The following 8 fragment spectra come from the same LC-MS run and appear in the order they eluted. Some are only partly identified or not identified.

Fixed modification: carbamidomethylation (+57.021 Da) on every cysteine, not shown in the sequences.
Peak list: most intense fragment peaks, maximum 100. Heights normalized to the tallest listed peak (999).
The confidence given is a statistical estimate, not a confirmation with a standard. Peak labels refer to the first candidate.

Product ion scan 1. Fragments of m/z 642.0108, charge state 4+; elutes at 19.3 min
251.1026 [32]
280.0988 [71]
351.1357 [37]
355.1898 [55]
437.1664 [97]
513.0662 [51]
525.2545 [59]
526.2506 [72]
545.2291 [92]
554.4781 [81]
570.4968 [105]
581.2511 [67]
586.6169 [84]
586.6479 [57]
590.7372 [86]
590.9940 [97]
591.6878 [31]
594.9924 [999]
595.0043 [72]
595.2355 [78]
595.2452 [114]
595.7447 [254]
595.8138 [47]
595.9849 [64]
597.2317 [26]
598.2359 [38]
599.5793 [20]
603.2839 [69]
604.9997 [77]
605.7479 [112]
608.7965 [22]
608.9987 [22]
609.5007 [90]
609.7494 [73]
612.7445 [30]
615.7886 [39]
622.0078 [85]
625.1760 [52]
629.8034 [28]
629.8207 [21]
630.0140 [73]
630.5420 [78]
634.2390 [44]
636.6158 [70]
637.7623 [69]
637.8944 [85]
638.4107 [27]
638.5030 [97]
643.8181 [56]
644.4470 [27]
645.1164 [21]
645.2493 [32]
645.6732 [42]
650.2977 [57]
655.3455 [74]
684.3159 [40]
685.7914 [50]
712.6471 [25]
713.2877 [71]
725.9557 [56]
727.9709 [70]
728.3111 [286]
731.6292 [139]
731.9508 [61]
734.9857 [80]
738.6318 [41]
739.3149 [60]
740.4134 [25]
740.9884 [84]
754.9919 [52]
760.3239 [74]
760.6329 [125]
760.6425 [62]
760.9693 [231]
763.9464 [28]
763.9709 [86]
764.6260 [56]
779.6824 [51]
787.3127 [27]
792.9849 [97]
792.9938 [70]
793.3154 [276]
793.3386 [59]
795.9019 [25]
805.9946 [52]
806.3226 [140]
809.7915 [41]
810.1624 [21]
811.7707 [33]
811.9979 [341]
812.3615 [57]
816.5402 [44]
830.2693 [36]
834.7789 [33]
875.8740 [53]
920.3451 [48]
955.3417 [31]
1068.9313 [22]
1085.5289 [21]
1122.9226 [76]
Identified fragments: -
Best candidate: unassigned

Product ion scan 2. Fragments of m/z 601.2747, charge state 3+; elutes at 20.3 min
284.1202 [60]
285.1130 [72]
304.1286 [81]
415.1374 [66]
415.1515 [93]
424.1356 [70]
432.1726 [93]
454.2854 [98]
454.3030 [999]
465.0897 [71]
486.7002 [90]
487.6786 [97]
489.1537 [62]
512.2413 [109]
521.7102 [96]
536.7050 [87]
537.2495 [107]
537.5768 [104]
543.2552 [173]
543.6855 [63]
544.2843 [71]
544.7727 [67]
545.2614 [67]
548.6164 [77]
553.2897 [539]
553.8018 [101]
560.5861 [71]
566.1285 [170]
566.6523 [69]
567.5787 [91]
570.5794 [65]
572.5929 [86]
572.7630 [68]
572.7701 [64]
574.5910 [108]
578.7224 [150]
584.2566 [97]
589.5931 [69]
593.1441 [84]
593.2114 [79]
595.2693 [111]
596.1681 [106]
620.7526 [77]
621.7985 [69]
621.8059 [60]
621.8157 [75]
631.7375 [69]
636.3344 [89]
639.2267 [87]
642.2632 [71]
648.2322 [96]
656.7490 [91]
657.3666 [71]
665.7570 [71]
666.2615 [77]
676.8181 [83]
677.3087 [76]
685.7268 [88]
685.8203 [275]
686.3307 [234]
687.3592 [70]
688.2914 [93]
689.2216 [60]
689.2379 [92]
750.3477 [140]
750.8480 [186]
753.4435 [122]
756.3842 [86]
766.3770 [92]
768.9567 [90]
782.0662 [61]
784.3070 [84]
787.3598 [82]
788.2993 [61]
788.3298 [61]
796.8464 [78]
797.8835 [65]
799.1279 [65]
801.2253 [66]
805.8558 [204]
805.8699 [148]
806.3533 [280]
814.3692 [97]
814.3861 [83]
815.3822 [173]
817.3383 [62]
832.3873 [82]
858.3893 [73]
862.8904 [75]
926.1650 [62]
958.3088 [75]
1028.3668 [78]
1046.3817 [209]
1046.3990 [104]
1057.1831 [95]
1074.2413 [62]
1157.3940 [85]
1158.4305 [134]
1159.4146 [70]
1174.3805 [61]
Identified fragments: 454.3030 is y4, 685.8203 is y11++, 750.3477 is y12++ +E, 814.3692 is y13++ +Q, 432.1726 is b4, 676.8181 is y11-H2O++, 677.3087 is y11-NH3++, 805.8558 is y13-NH3++, 665.7570 is b11-H2O++, 595.2693 is precursor-H2O+++, 666.2615 is b11-H2O++ isotope, 750.8480 is y12++ isotope, 806.3533 is y13-NH3++ isotope
Best candidate: SSQEEVRSY(+79.97)SDPPLK (85%)

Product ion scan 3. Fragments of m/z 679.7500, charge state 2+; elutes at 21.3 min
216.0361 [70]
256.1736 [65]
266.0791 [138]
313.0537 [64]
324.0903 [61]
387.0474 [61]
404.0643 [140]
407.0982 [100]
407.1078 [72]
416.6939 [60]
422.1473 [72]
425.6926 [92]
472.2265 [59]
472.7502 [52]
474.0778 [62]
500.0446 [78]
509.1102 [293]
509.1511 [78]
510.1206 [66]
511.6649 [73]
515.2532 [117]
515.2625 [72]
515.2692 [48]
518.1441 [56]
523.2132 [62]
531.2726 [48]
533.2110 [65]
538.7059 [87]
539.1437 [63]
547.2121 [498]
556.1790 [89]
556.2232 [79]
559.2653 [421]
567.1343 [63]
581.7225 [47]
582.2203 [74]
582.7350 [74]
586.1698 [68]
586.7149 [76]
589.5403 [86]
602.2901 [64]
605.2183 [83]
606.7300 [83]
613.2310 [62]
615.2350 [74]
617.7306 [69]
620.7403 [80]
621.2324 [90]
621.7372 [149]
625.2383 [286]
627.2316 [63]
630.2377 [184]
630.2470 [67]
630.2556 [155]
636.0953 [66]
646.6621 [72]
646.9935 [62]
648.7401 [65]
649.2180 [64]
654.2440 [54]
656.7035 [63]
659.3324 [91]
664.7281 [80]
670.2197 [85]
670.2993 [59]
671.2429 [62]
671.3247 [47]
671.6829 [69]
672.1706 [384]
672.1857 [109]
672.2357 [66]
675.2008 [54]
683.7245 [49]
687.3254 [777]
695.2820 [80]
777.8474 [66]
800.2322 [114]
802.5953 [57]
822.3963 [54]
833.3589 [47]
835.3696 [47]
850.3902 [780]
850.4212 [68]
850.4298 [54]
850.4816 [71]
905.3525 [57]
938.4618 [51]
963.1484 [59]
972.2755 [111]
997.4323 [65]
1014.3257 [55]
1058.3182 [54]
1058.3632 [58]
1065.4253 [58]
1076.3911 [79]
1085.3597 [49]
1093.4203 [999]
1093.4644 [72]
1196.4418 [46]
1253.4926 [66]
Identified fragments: 266.0791 is y2 +CS, 509.1102 is y3 +Y(+79.97), 672.1706 is y4 +Y, 800.2322 is y5 +Q, 256.1736 is b2 +RV, 559.2653 is b5 +DGM, 687.3254 is b6 +Q, 850.3902 is b7 +Y, 425.6926 is b7++, 1093.4203 is b8 +Y(+79.97), 547.2121 is b8++, 627.2316 is b9++ +C, 670.2993 is b6-NH3, 833.3589 is b7-NH3, 416.6939 is b7-H2O++, 1076.3911 is b8-NH3, 538.7059 is b8-NH3++, 531.2726 is a5, 659.3324 is a6, 822.3963 is a7, 1065.4253 is a8, 671.2429 is precursor-NH3++, 404.0643 is internal Y(+79.97)C, 407.0982 is internal YY(+79.97), 567.1343 is internal YY(+79.97)C
Best candidate: RVDGMQYY(+79.97)CS (99%)

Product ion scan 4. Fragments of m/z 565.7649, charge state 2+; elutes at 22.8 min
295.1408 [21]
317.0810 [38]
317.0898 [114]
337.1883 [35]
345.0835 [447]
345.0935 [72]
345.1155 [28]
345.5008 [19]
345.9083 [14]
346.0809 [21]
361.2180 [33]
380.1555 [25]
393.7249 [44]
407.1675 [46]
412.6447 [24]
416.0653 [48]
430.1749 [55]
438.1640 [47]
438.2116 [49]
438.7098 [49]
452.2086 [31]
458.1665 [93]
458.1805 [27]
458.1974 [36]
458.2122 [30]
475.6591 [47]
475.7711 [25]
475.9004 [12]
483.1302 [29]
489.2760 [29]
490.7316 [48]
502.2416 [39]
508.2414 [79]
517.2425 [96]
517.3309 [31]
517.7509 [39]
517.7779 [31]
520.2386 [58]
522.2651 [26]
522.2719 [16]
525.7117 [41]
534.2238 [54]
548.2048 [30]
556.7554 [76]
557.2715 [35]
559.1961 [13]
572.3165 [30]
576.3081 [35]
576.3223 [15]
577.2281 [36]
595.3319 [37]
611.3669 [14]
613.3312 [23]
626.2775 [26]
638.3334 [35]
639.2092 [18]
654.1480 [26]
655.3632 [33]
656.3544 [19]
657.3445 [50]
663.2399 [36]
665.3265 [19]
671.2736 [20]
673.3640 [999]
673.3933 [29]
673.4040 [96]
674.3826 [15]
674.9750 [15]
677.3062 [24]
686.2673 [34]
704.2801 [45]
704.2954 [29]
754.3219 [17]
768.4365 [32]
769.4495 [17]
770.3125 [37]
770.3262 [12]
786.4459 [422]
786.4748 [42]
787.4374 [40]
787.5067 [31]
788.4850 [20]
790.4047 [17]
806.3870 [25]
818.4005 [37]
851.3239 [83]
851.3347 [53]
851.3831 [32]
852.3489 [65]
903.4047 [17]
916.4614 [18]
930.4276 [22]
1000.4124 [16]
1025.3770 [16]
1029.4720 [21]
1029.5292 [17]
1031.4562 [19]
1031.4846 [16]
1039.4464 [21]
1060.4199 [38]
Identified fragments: 361.2180 is y3 +VSR, 489.2760 is y4 +Q, 576.3081 is y5 +S, 673.3640 is y6 +P, 337.1883 is y6++, 786.4459 is y7 +L, 393.7249 is y7++, 1029.4720 is y8 +Y(+79.97), 345.0835 is b2 +TY(+79.97), 458.1665 is b3 +L, 770.3125 is b6 +PSQ, 768.4365 is y7-H2O, 852.3489 is b7-NH3, 317.0898 is a2, 430.1749 is a3, 556.7554 is precursor-H2O++
Best candidate: TY(+79.97)LPSQVSR (99%)

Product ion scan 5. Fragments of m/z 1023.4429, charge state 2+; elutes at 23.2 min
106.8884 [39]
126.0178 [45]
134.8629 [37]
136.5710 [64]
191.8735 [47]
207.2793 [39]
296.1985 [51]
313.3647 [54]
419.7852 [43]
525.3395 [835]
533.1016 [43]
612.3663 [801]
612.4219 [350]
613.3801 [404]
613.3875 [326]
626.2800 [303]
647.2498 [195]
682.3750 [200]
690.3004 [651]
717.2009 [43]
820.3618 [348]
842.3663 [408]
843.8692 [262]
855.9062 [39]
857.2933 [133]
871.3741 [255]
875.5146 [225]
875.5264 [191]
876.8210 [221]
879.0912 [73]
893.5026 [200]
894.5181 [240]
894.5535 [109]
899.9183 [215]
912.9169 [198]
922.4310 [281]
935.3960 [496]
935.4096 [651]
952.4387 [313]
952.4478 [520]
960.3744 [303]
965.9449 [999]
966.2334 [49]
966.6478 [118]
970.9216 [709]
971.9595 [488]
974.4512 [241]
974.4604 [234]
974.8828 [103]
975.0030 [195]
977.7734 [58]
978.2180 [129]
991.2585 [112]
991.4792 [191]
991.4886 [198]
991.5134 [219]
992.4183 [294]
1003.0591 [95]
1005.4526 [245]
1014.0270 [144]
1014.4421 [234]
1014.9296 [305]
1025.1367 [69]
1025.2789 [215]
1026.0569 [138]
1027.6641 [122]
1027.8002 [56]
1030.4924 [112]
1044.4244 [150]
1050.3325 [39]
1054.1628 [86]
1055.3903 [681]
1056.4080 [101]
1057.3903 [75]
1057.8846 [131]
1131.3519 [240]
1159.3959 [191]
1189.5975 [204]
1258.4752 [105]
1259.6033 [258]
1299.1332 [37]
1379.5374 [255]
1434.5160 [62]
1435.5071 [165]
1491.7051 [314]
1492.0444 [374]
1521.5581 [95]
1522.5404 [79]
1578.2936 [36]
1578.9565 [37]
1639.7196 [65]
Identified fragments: 690.3004 is y7, 857.2933 is y8 +S(+79.97), 1055.3903 is y10 +PT, 1434.5160 is y13 +PTT(+79.97), 1521.5581 is y14 +S, 525.3395 is b5, 612.3663 is b6 +S, 991.4886 is b9 +PTT(+79.97), 1189.5975 is b11 +PT, 842.3663 is b15++, 935.3960 is b17++ +GE, 970.9216 is b18++ +A, 893.5026 is b9-H3PO4, 974.4604 is b9-NH3, 974.4512 is precursor-H3PO4++, 1014.4421 is precursor-H2O++, 1014.9296 is precursor-NH3++
Best candidate: KPVTVSPTT(+79.97)PTS(+79.97)PTEGEAS (55%); alternatively KPVTVSPT(+79.97)TPTS(+79.97)PTEGEAS (30%)
The fragments leave the site open.

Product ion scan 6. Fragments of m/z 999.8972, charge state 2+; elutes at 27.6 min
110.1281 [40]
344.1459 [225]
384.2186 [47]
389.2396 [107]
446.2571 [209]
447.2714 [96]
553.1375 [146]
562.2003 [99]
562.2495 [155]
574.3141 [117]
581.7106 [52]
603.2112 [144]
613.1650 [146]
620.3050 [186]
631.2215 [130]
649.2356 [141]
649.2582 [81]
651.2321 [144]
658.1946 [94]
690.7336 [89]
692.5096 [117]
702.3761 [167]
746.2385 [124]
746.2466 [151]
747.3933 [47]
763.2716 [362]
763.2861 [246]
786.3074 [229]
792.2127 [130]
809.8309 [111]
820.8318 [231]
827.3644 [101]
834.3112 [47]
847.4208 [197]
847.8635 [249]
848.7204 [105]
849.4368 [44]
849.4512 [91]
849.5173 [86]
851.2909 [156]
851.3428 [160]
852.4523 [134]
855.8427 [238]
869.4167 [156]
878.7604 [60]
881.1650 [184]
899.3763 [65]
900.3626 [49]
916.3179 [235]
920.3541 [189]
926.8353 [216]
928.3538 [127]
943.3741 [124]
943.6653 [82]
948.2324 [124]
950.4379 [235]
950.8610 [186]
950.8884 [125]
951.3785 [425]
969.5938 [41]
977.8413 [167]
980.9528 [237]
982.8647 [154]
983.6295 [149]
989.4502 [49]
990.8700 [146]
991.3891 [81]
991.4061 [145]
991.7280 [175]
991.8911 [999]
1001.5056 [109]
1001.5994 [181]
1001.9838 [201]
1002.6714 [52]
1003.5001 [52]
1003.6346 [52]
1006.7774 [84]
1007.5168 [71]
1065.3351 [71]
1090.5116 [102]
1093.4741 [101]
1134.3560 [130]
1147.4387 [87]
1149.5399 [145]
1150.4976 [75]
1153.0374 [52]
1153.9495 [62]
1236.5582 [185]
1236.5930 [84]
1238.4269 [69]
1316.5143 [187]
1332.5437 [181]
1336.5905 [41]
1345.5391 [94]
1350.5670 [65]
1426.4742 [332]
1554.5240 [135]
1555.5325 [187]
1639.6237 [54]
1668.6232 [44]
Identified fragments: 446.2571 is y4, 574.3141 is y5 +Q, 702.3761 is y6 +Q, 849.4512 is y7 +F, 1350.5670 is y11, 1639.6237 is y13 +CE, 855.8427 is y14++ +A, 899.3763 is y15++ +S, 649.2356 is b6, 763.2716 is b7 +N, 1332.5437 is y11-H2O, 631.2215 is b6-H2O, 746.2385 is b7-NH3, 991.3891 is precursor-NH3++
Best candidate: NSSACENSGY(+79.97)FQQLEGK (70%); alternatively NSSACENS(+79.97)GYFQQLEGK (20%)
The fragments leave the site open.

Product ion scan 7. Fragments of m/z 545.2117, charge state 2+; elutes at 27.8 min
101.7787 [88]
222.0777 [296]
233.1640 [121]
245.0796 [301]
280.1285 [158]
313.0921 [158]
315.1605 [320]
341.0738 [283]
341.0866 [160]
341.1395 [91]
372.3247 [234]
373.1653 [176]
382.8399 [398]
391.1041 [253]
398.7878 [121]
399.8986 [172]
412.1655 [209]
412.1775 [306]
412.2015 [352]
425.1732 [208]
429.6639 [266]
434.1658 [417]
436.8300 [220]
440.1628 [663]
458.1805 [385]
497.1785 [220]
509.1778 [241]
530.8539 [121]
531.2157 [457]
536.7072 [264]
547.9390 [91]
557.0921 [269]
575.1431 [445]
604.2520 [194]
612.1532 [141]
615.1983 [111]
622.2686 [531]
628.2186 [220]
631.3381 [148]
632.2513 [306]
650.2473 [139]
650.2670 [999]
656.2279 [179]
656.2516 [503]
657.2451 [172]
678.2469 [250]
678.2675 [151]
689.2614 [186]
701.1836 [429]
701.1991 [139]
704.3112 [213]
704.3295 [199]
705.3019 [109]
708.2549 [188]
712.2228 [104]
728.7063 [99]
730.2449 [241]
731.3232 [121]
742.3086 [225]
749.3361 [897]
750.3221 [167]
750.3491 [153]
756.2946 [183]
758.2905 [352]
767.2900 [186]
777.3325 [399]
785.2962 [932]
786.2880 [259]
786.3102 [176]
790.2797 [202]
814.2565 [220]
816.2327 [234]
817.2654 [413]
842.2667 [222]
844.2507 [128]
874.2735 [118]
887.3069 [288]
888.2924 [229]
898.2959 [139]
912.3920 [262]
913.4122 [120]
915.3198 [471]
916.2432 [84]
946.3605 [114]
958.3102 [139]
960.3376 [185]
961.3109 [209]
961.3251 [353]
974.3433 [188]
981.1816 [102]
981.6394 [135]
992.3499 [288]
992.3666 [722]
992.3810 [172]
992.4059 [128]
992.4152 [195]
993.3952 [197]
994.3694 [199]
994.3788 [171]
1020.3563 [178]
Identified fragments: -
Best candidate: no peptide assigned

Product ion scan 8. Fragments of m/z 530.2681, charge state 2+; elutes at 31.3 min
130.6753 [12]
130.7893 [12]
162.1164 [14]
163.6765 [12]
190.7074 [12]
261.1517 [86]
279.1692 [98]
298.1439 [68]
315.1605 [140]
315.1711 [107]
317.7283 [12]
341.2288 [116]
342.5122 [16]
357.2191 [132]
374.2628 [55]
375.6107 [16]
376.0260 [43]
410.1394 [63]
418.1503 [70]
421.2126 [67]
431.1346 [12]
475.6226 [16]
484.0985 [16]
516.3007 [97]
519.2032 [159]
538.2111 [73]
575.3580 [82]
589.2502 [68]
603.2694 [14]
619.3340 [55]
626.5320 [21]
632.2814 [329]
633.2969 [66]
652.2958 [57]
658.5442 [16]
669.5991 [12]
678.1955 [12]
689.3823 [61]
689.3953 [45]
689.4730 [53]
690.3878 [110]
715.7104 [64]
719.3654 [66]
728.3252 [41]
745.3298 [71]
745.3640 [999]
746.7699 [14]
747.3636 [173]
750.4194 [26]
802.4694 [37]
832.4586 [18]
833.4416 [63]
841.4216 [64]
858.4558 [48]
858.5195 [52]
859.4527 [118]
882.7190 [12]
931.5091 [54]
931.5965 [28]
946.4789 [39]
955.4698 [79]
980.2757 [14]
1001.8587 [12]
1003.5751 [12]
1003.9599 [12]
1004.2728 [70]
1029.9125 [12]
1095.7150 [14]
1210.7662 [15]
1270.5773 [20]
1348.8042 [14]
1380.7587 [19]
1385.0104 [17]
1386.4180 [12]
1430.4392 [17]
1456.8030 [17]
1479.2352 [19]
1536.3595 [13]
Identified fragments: 418.1503 is y2 +Y(+79.97)R, 519.2032 is y3 +T, 632.2814 is y4 +L, 745.3640 is y5 +I, 858.4558 is y6 +I, 315.1711 is b3 +NSI, 728.3252 is y5-NH3, 841.4216 is y6-NH3, 421.2126 is y6-NH3++, 298.1439 is b3-NH3
Best candidate: NSIILTY(+79.97)R (99%)

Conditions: Sample organism: Homo sapiens. Experimental condition: strain: HEK293T; material: cell lysate; extract: TiO2 phosphopeptide enrichment. Proteolysis: trypsin.